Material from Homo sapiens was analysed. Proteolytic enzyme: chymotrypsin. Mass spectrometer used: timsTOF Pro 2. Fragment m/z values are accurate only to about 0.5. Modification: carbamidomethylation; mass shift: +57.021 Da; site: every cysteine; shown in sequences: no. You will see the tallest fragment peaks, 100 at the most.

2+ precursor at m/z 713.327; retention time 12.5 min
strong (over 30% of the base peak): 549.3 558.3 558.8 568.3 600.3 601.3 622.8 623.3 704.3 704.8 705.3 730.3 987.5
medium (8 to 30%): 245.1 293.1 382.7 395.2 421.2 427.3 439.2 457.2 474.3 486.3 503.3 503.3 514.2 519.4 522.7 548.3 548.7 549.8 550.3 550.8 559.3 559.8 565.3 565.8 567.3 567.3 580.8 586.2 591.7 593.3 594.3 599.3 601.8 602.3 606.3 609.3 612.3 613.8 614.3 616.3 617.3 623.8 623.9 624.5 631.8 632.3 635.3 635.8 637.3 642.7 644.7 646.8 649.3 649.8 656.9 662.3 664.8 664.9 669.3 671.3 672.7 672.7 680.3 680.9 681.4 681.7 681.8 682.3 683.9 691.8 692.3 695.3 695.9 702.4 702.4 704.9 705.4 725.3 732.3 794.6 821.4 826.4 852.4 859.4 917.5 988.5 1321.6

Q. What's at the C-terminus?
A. Tyrosine (Y).

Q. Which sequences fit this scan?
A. {"RDLTDEEKQEY": 0.99}

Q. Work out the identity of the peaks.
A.
439.2,y3
567.3,y4
635.3,y10++
486.3,b4
601.3,b5
730.3,b6
859.4,b7
987.5,b8
558.3,b9++
622.8,b10++
293.1,y2-H2O
549.3,y4-H2O or b9-H2O++
704.3,prec-H2O++
988.5,b8 M+1

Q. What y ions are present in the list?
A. y3, y4 and y10.